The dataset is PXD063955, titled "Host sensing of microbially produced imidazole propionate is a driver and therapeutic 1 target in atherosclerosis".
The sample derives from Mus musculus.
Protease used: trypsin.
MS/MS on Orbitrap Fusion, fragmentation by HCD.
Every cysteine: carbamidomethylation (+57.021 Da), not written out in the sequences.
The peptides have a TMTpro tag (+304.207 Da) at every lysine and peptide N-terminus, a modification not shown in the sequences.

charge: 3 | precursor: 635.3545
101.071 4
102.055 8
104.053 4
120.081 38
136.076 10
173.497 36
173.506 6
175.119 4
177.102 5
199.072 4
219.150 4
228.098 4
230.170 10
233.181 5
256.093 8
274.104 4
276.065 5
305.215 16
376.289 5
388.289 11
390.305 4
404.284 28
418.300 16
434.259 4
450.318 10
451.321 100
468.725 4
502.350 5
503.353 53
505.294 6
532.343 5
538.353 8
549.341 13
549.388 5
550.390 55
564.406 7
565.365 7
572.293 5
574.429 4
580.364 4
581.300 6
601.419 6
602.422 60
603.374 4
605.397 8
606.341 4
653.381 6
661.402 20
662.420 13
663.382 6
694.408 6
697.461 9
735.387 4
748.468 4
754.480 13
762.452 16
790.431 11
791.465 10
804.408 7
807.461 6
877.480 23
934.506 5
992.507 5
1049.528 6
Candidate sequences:
#1 VVVCDN(+0.98)GTGFVK	99%
Modified residues: deamidation on N6
Formula: C72[13C]14H140N16[15N]4O25S
Precursor mass error: +2.4 ppm
Explained intensity: 57%
Bond coverage: 11 of 11
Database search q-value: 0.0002
Labelled peaks:
101.071 4 = n/a
102.055 8 = n/a
104.053 4 = n/a
120.081 38 = immonium F
136.076 10 = n/a
173.497 36 = n/a
173.506 6 = n/a
175.119 4 = n/a
177.102 5 = n/a
199.072 4 = n/a
219.150 4 = n/a
228.098 4 = n/a
230.170 10 = n/a
233.181 5 = n/a
256.093 8 = internal-N(+0.98)GT-H2O
274.104 4 = internal-N(+0.98)GT
276.065 5 = internal-CD
305.215 16 = cleaved tag
376.289 5 = a1
388.289 11 = n/a
390.305 4 = n/a
404.284 28 = b1
418.300 16 = n/a
434.259 4 = n/a
450.318 10 = n/a
451.321 100 = y1
468.725 4 = n/a
502.350 5 = n/a
503.353 53 = b2
505.294 6 = n/a
532.343 5 = n/a
538.353 8 = n/a
549.341 13 = n/a
549.388 5 = n/a
550.390 55 = y2
564.406 7 = n/a
565.365 7 = n/a
572.293 5 = n/a
574.429 4 = a3
580.364 4 = n/a
581.300 6 = n/a
601.419 6 = n/a
602.422 60 = b3
603.374 4 = n/a
605.397 8 = n/a
606.341 4 = n/a
653.381 6 = n/a
661.402 20 = n/a
662.420 13 = n/a
663.382 6 = n/a
694.408 6 = n/a
697.461 9 = y3
735.387 4 = n/a
748.468 4 = n/a
754.480 13 = y4
762.452 16 = b4
790.431 11 = n/a
791.465 10 = n/a
804.408 7 = n/a
807.461 6 = n/a
877.480 23 = b5
934.506 5 = n/a
992.507 5 = b6
1049.528 6 = b7